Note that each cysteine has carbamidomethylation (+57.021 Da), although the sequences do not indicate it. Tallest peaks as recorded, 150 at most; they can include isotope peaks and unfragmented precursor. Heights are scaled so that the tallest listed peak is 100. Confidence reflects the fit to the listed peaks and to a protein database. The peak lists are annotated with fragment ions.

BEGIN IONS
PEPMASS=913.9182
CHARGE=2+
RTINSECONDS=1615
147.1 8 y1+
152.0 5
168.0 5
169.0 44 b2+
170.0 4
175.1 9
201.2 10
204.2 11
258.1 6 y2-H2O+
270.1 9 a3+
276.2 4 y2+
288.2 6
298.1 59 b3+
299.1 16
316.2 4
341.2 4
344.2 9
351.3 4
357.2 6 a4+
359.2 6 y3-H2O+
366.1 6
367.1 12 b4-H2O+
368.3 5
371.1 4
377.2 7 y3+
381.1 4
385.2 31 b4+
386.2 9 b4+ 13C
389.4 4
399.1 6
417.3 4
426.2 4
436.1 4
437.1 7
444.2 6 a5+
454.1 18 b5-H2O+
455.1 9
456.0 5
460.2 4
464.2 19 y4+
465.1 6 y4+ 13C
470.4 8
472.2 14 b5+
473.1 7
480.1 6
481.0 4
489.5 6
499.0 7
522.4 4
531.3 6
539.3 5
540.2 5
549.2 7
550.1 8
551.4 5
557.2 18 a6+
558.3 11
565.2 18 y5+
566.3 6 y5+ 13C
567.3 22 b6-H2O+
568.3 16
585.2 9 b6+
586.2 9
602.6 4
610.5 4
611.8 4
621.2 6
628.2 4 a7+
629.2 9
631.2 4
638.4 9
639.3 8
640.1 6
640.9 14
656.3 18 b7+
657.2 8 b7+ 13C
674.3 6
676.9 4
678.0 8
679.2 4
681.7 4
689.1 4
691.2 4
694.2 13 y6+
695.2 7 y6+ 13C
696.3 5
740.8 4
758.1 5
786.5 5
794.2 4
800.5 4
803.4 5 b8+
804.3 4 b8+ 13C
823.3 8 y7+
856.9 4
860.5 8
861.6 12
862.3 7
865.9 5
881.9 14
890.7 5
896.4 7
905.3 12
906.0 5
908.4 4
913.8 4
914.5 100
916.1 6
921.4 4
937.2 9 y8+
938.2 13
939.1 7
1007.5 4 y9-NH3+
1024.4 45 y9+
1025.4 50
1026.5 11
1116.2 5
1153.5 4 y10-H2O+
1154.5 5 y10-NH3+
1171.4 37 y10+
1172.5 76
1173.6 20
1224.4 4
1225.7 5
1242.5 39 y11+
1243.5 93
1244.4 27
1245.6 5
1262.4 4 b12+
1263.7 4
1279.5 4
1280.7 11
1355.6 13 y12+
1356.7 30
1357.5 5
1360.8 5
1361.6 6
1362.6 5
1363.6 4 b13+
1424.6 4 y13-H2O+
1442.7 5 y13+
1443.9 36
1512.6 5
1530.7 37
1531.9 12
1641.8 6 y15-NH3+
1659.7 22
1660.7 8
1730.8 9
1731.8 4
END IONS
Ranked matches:
- PAESSLAFSNEETSTEK (prob. 99%)
Modified residues: none; Mass error: +0.0 ppm; Bonds covered: 15 of 16; Species: Homo sapiens; Observed mass: 1825.822 Da; Order not shown by the fragments: P1-A2

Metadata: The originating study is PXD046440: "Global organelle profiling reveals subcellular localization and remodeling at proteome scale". Species in the dataset: Homo sapiens and Human coronavirus OC43. The study maps the subcellular location of human proteins by immuno-capture of organelles and subcellular structures from HEK293 cells carrying CRISPR-introduced endogenous tags, followed by mass spectrometry. It also profiles how protein localization changes after infection with coronavirus OC43. A centrifugation-based nuclear/organelle/cytosol fractionation complements the immunoprecipitations. Sample conditions: strain: HEK293; material: cells. Cleavage enzyme: trypsin. Peptides were fragmented with HCD and the spectra were recorded on Orbitrap Fusion Lumos. MS2 resolution: low (0.5 m/z tolerance).